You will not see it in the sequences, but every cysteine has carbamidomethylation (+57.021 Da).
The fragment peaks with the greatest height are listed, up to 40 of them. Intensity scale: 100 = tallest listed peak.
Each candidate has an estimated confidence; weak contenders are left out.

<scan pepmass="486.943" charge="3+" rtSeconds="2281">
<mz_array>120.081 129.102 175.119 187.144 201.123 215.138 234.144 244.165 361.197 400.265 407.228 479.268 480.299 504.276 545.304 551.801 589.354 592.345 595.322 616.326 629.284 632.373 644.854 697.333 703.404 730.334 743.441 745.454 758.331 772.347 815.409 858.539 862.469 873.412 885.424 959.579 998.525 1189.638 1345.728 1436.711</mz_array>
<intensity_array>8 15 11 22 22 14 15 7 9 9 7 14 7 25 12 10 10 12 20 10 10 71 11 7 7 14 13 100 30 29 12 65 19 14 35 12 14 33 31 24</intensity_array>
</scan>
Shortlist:
- LGVDDTLIKETVR - very high
Monoisotopic mass: 1457.8090 Da
Taxon: Chlamydomonas reinhardtii
Neutral mass: 1457.807 Da
Residues whose order the peaks leave open: E10-V12
Annotated peaks:
175.119,y(1)
187.144,internal TL-CO
201.123,internal TV
215.138,internal TL
480.299,y(8)++
504.276,y(4)
595.322,y(10)++
632.373,y(5)
644.854,y(11)++
745.454,y(6)
858.539,y(7)
959.579,y(8)
1189.638,y(10)
1345.728,y(12)

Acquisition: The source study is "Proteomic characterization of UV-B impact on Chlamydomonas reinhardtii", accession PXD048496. Source organism: Chlamydomonas reinhardtii. Sample details: material: cells, membrane-enriched pellet; treatment: control (UV-B blocked); time: 16 h; medium: High Salt Medium. The sample was digested using trypsin. MS instrument: Q Exactive HF.